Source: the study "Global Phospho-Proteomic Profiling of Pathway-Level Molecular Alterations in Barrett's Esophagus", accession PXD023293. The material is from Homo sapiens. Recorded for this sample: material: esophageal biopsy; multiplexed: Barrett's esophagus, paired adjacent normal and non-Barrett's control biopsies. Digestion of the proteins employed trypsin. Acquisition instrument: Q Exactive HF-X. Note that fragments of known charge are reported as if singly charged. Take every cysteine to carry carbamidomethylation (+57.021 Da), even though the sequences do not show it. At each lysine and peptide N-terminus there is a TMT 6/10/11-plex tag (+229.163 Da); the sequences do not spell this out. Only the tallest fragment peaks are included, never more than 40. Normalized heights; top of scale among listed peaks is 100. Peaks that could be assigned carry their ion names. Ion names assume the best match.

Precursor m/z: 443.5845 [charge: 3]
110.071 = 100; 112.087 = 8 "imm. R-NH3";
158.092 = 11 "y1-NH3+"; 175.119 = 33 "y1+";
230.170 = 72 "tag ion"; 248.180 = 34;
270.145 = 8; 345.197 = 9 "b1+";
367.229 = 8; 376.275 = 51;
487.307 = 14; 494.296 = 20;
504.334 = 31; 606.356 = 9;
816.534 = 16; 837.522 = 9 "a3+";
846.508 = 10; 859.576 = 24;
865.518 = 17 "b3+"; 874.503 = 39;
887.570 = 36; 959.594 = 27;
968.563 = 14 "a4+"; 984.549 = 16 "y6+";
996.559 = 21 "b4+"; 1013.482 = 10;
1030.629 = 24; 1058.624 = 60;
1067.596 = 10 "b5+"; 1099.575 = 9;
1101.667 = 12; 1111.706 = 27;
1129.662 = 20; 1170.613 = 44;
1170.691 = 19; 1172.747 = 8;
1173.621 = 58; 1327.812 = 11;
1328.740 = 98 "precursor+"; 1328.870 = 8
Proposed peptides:
1. DKYMASR: 0.90
Mods: only the fixed ones | Molecular formula: C52[13C]8H99N13[15N]2O16S | Error: -0.5 ppm | Backbone bonds with an ion: 5 of 6 | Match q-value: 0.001 | Taxon: Homo sapiens | Neutral mass: 1327.732 Da